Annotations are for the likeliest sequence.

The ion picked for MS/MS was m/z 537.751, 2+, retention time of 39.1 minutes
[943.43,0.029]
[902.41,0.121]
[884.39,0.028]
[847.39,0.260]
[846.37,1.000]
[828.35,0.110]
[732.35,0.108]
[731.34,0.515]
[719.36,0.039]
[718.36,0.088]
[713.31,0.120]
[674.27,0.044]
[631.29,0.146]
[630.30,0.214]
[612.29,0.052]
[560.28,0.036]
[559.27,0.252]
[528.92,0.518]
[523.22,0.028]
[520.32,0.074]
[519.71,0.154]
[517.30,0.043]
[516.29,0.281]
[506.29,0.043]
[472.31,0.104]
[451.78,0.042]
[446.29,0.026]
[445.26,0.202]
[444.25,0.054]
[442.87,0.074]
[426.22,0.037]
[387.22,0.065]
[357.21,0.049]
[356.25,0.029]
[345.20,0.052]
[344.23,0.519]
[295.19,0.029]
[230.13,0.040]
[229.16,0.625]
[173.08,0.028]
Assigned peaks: 173.08 b(2); 229.16 y(2); 344.23 y(3); 357.21 b(4); 426.22 b(5)-H2O; 444.25 b(5); 445.26 y(4); 446.29 y(4) M+1; 516.29 y(5); 517.30 y(5) M+1; 528.92 precursor-H2O²⁺; 559.27 b(6); 560.28 b(6) M+1; 612.29 b(7)-H2O; 630.30 b(7); 631.29 y(6); 713.31 b(8)-H2O; 718.36 y(7); 719.36 y(7) M+1; 731.34 b(8); 732.35 b(8) M+1; 828.35 b(9)-H2O; 846.37 b(9); 847.39 b(9) M+1; 884.39 y(9)-H2O; 902.41 y(9); 943.43 b(10)
Likeliest peptide: ATPSSN[Deamidated]ATDPL
Confidence in the match: 99%
Next best: none close
Modifications: deamidation on N6
Formula: C44H71N11O20
Explained intensity: 88%
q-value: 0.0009
Protein match: Uromodulin (UMOD, P07911)
Location: 508-518
Organism: Homo sapiens
Precursor neutral mass: 1073.487 Da

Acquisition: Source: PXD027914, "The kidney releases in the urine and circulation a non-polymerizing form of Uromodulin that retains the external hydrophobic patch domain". Biological source: Homo sapiens. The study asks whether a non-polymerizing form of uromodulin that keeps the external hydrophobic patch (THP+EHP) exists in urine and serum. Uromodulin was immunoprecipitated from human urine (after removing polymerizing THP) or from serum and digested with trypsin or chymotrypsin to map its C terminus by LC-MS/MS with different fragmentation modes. The sample: method: Orbitrap Fusion Lumos, chymotrypsin digest, CID. Proteins were cut into peptides with chymotrypsin. Fragmentation | CID. Fragment m/z values are accurate only to about 0.5.